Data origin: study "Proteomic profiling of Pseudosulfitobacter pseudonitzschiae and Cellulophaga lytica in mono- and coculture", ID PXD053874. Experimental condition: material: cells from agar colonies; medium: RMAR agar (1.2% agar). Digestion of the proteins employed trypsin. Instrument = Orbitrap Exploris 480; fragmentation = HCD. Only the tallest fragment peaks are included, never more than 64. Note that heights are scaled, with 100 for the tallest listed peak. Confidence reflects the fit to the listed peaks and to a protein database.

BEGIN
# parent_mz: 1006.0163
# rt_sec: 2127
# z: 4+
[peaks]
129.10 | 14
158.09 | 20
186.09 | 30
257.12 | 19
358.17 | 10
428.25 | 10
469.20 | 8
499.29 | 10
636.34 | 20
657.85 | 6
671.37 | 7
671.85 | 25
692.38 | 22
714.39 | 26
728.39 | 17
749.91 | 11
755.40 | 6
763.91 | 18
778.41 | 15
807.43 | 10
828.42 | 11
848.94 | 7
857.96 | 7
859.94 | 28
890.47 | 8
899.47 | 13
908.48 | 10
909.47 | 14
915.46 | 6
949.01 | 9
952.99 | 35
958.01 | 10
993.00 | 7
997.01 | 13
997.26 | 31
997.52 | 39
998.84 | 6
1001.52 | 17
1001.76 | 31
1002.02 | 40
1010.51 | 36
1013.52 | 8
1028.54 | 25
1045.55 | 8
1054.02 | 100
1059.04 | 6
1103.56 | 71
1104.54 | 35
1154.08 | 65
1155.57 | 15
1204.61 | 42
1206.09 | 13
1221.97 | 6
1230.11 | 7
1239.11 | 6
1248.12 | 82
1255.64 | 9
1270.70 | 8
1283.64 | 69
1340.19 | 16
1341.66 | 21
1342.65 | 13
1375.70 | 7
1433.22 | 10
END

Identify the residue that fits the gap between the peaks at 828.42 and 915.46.
The gap comes to 87.04. The residue that fits is serine (S), residue mass 87.03.

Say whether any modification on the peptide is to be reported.
No, nothing to report.

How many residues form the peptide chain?
Residue count: 39.

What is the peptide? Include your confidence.
NAATEKVNSLKDALASTTVSDSVYGDLTRPGQPMSIGAR (firm, 99%)

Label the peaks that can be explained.
158.09 (a(2)) | 186.09 (b(2)) | 257.12 (b(3)) | 358.17 (b(4)) | 428.25 (int LKDA) | 469.20 (b(5)-H2O) | 636.34 (b(12)++) | 671.85 (b(13)++) | 692.38 (y(13)++) | 714.39 (b(7)) | 728.39 (b(14)++) | 755.40 (b(15)-NH3++) | 763.91 (b(15)++) | 778.41 (y(15)++) | 807.43 (b(16)++) | 828.42 (b(8)) | 848.94 (b(17)-H2O++) | 857.96 (b(17)++) | 859.94 (y(16)++) | 899.47 (b(18)-H2O++) | 908.48 (b(18)++) | 909.47 (y(17)++) | 915.46 (b(9)) | 949.01 (b(19)-H2O++) | 952.99 (y(18)++) | 958.01 (b(19)++) | 993.00 (b(20)-NH3++) | 1001.52 (b(20)++) | 1001.76 (parent-NH3++++) | 1002.02 (parent-NH3++++ isotope) | 1010.51 (y(19)++) | 1013.52 (y(10)) | 1028.54 (b(10)) | 1054.02 (y(20)++) | 1059.04 (b(21)++) | 1103.56 (y(21)++) | 1154.08 (y(22)++) | 1204.61 (y(23)++) | 1221.97 (y(35)+++) | 1239.11 (y(24)-H2O++) | 1248.12 (y(24)++) | 1255.64 (y(36)+++) | 1283.64 (y(25)++) | 1340.19 (y(26)++) | 1375.70 (y(27)++) | 1433.22 (y(28)++)